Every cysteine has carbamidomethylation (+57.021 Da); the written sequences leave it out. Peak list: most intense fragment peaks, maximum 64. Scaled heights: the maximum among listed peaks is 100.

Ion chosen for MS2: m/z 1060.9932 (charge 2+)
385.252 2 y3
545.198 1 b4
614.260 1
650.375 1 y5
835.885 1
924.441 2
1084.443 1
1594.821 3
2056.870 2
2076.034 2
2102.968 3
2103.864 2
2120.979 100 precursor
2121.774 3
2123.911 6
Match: DEHYIDFYPQYHQPLR [60%]; else another sequence or form [40%]
Measured neutral mass: 2119.972 Da

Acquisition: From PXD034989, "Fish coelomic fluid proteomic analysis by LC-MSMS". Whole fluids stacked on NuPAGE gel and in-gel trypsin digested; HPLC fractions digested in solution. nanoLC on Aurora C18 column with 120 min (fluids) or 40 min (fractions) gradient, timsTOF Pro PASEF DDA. The proteins underwent trypsin digestion. These spectra were measured on timsTOF Pro.